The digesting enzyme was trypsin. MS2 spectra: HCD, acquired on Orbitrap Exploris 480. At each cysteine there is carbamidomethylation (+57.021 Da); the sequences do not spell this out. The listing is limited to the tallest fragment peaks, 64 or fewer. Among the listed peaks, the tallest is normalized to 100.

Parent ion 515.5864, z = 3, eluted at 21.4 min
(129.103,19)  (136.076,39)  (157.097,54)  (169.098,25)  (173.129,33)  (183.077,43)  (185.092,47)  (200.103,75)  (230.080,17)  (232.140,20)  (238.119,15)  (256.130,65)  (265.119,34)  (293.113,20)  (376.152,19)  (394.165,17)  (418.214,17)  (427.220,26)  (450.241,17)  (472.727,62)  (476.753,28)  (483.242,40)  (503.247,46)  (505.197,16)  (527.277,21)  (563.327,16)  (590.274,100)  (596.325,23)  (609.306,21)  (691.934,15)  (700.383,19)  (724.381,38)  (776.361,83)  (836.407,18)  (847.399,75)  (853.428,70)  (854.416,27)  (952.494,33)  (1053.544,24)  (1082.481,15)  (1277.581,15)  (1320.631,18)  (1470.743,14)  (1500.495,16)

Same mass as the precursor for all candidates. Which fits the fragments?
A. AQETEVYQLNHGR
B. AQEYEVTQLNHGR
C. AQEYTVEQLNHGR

Final answer: C, AQEYTVEQLNHGR. b and y ions matched to peaks: 5 for A, 7 for B and 11 for C.

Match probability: 0.99
Labelled peaks:
232.140,y2
483.242,y4
596.325,y5
724.381,y6
853.428,y7
427.220,y7^2
952.494,y8
476.753,y8^2
1053.544,y9
527.277,y9^2
200.103,b2
836.407,y7-NH3
418.214,y7-H2O^2
183.077,b2-NH3
136.076,imm(Y)